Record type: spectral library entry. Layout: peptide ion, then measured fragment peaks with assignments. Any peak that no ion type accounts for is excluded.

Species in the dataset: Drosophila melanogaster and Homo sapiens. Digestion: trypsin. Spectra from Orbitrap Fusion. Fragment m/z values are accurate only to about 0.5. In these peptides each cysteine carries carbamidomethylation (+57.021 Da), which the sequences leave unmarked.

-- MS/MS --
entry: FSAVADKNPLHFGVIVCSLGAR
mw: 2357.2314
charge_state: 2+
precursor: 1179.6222
175.10=21 "y1"
217.08=9 "b2-H2O"
288.05=22 "b3-H2O"
305.95=15 "b3"
377.14=19 "a4"
405.19=10 "b4"
416.19=7 "y4"
476.15=11 "b5"
503.20=9 "y5"
573.12=7 "b6-H2O"
591.21=12 "b6"
658.26=8 "y12++"
663.26=13 "y6"
664.20=6 "y6 isotope"
701.20=10 "b7-H2O"
719.26=15 "b7"
762.23=20 "y7"
763.31=21 "y14++"
815.15=21 "b8-H2O"
816.21=23 "b8-NH3"
833.28=47 "b8"
834.20=25 "b8 isotope"
875.45=24 "y8 or y16-H2O++"
884.58=100 "y16++"
942.04=15 "y17++"
977.67=26 "y18++"
1027.43=9 "y19++"
1031.44=45 "y10"
1032.43=27 "y10 isotope"
1043.48=12 "b10"
1044.39=8 "b10 isotope"
1062.72=9 "y20++"
1162.48=13 "b11-H2O"
1170.78=43 "p-H2O++"
1171.59=54 "p-NH3++"
1315.54=16 "y12"
1316.58=9 "y12 isotope"
1525.57=20 "y14"
1526.60=21 "y14 isotope"
Estimated probability: 99%

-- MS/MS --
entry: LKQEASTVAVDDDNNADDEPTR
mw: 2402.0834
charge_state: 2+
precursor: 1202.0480
242.15=21 "b2"
370.22=21 "b3"
373.11=41 "y3"
499.26=26 "b4"
502.25=100 "y4"
570.11=33 "b5"
639.26=37 "b6-H2O"
657.21=59 "b6"
839.27=23 "b8-H2O"
857.27=78 "b8"
928.31=24 "b9"
952.78=29 "y18++"
1013.33=20 "y9-H2O"
1142.45=40 "b11"
1146.50=49 "y10"
1546.44=23 "y14"
Estimated probability: 99%

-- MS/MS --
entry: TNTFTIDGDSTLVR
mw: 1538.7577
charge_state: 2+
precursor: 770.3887
120.05=34 "F immonium"
157.07=15 "y1-H2O"
175.13=37 "y1"
216.08=63 "b2"
274.21=16 "y2"
299.08=40 "b3-H2O"
317.15=48 "b3"
446.21=18 "b4-H2O"
547.21=23 "b5-H2O"
575.28=33 "y5"
690.27=18 "y6"
747.30=70 "y7"
748.36=20 "y7 isotope"
793.42=16 "b7"
862.29=95 "y8"
863.25=49 "y8 isotope"
975.42=66 "y9"
976.42=24 "y9 isotope"
1076.39=100 "y10"
1077.41=59 "y10 isotope"
1223.44=24 "y11"
Estimated probability: 99%